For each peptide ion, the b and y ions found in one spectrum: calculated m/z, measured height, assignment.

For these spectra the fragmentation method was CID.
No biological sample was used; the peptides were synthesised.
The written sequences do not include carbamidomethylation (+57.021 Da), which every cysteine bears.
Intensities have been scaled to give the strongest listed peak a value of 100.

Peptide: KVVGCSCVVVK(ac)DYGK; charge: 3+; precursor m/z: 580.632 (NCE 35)
1088.56 2.0% = b10
989.49 17.0% = b9
949.54 8.0% = y8
890.42 37.0% = b8
850.47 48.0% = y7
806.40 4.0% = y14^2+
797.39 23.0% = b14^2+
791.35 9.0% = b7
768.88 25.0% = b13^2+
756.86 7.0% = y13^2+
751.40 100.0% = y6
707.33 9.0% = y12^2+
687.35 8.0% = b12^2+
678.82 37.0% = y11^2+
652.33 54.0% = y5
631.32 3.0% = b6
629.84 23.0% = b11^2+
598.80 5.0% = y10^2+
555.29 3.0% = y9^2+
544.78 48.0% = b10^2+
544.29 10.0% = b5
495.25 73.0% = b9^2+
482.22 27.0% = y4
475.27 11.0% = y8^2+
445.71 49.0% = b8^2+
425.74 43.0% = y7^2+
396.18 4.0% = b7^2+
384.26 4.0% = b4
376.20 27.0% = y6^2+
367.20 6.0% = y3
327.24 10.0% = b3
316.17 2.0% = b6^2+
228.17 2.0% = b2
204.13 4.0% = y2

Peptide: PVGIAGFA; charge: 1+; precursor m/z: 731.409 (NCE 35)
642.36 100.0% = b7
634.36 2.0% = y7
535.29 11.0% = y6
495.29 19.0% = b6
478.27 4.0% = y5
438.27 34.0% = b5
367.23 16.0% = b4
365.18 3.0% = y4
294.14 2.0% = y3
254.15 9.0% = b3
237.12 2.0% = y2

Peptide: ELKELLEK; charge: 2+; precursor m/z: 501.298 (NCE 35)
855.48 11.0% = b7
759.46 22.0% = y6
726.44 3.0% = b6
631.37 22.0% = y5
613.36 6.0% = b5
436.78 100.0% = y7^2+
428.24 1.0% = b7^2+
389.24 9.0% = y3
380.23 14.0% = y6^2+
371.23 4.0% = b3
363.72 2.0% = b6^2+
276.16 8.0% = y2
243.13 4.0% = b2
147.11 4.0% = y1

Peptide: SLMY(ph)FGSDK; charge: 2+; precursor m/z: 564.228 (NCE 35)
981.34 2.0% = b8
927.33 100.0% = y7
796.29 38.0% = y6
779.28 2.0% = b6
722.26 3.0% = b5
575.19 8.0% = b4
553.26 17.0% = y5
520.71 5.0% = y8^2+
464.17 59.0% = y7^2+
406.19 5.0% = y4
349.17 2.0% = y3
332.16 5.0% = b3
201.12 15.0% = b2

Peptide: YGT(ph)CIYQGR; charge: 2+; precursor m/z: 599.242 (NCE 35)
1034.41 3.0% = y8
977.39 3.0% = y7
966.34 6.0% = b7
838.28 3.0% = b6
796.38 41.0% = y6
675.22 8.0% = b5
636.35 28.0% = y5
562.14 4.0% = b4
523.26 100.0% = y4
517.71 1.0% = y8^2+
402.11 25.0% = b3
398.69 3.0% = y6^2+
360.20 27.0% = y3
262.13 1.0% = y4^2+
232.14 19.0% = y2
221.09 5.0% = b2

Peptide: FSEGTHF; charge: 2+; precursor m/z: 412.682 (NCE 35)
677.29 29.0% = y6
659.28 8.0% = b6
590.26 83.0% = y5
461.21 33.0% = y4
404.19 100.0% = y3
364.15 6.0% = b3
339.15 3.0% = y6^2+
330.14 5.0% = b6^2+
303.15 2.0% = y2
235.11 47.0% = b2
166.09 6.0% = y1